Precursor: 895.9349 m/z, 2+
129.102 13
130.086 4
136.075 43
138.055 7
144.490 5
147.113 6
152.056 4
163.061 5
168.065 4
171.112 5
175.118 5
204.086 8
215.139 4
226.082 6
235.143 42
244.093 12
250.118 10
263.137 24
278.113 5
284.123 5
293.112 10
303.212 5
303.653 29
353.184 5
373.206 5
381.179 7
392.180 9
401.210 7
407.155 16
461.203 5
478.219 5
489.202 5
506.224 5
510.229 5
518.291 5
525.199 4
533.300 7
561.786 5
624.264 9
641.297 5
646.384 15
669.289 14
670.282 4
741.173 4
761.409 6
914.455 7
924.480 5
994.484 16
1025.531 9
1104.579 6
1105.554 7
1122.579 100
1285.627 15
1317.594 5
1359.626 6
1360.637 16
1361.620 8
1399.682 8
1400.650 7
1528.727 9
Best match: VYENYPTYDLTERK (0.99)
Mods: none; Chemical formula: C81H119N19O27; Cleavages seen: 12 of 13; Taxon: Homo sapiens; Neutral mass: 1789.855 Da
Explained peaks:
m/z 129.10: y1-H2O
m/z 130.09: y1-NH3
m/z 136.08: immonium Y
m/z 147.11: y1
m/z 215.14: internal LT
m/z 226.08: internal EN-H2O
m/z 235.14: a2
m/z 244.09: internal EN
m/z 250.12: internal NY-CO
m/z 263.14: b2
m/z 278.11: internal NY
m/z 293.11: internal YE
m/z 303.21: y2
m/z 392.18: b3
m/z 407.16: internal YEN
m/z 489.20: b4-NH3
m/z 506.22: b4
m/z 533.30: y4
m/z 561.79: y9^2
m/z 646.38: y5
m/z 669.29: b5
m/z 761.41: y6
m/z 924.48: y7
m/z 1025.53: y8
m/z 1104.58: y9-H2O
m/z 1105.55: y9-NH3
m/z 1122.58: y9
m/z 1285.63: y10
m/z 1359.63: b11
m/z 1399.68: y11
m/z 1528.73: y12

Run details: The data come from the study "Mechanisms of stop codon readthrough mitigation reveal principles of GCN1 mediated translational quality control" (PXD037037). Organisms in this study: Caenorhabditis elegans and Homo sapiens. The digestion used trypsin. Precursors were fragmented using HCD; instrument: Q Exactive HF.